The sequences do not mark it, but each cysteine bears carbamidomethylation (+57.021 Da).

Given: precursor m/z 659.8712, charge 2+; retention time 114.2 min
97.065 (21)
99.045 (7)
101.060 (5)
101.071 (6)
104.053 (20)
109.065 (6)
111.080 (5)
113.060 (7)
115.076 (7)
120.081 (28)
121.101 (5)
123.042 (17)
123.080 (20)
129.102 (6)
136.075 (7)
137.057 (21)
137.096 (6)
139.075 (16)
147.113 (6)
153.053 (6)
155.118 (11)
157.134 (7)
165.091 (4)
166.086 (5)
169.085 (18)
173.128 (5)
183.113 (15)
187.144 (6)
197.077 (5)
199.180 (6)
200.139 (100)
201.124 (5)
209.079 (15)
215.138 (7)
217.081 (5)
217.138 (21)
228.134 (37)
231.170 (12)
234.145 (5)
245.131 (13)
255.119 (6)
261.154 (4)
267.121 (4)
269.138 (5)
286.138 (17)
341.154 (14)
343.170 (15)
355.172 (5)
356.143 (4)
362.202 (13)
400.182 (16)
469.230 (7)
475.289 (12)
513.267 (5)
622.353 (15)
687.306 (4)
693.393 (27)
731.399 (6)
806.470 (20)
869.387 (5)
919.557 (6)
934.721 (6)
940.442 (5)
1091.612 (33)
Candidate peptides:
#1 NLGDIIAFLQSK 99%
Bonds covered: 9 of 11 | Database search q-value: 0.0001 | Observed mass: 1317.728 Da
What each peak is:
147.113,y1
234.145,y2
362.202,y3
475.289,y4
622.353,y5
693.393,y6
806.470,y7
919.557,y8
1091.612,y10
228.134,b2
400.182,b4
513.267,b5
129.102,y1-H2O
200.139,a2
286.138,internal LGD
101.071,immonium Q
120.081,immonium F

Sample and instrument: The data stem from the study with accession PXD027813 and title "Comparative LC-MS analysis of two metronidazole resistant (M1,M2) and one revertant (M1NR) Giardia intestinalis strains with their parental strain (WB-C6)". Sample origin: Giardia lamblia ATCC 50803. Conditions of this sample: material: trophozoite cells; medium: TYI-S-33; strain: WB-C6; genotype: parental, metronidazole sensitive. Digestion: trypsin. Instrument: Q Exactive Plus, HCD.